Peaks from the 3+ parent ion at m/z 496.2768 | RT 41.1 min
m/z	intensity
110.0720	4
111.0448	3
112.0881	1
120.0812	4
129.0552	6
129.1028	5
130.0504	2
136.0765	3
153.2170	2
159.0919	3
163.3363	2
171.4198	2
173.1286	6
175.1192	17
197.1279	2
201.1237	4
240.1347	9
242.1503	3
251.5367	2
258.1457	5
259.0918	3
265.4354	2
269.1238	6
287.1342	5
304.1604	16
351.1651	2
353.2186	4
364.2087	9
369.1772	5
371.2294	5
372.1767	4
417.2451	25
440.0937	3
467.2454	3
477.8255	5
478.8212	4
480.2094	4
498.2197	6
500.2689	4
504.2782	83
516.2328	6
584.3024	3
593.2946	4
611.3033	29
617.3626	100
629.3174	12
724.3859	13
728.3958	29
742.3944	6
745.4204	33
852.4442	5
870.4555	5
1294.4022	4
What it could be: {"EKEELLQLSIER": 0.99}
Formula: C64H111N17O23
Precursor error: +3.2 ppm
Bond coverage: 9 of 11
Protein match: Coiled-coil domain-containing protein 89 (CCDC89, Q8N998)
Location: 271-282
Observed mass: 1485.809 Da
Matched peaks: {"y1": 175.12, "y2": 304.16, "y3": 417.25, "y4": 504.28, "y5": 617.36, "y6": 745.42, "b2": 258.15, "b4": 516.23, "b5": 629.32, "b6": 742.39, "b7": 870.46, "y2-17": 287.13, "y6-17": 728.40, "y6-18^2": 364.21, "b2-18": 240.13, "b3-18": 369.18, "b4-18": 498.22, "b5-18": 611.30, "b6-18": 724.39, "b7-18": 852.44, "LS-28 internal": 173.13, "LS internal": 201.12, "LQ internal": 242.15, "EE internal": 259.09, "EEL internal": 372.18, "KEEL internal": 500.27, "immonium R-17": 112.09}

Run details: The sample derives from Homo sapiens. Enzymatic digestion was performed using trypsin. Fragmented using HCD.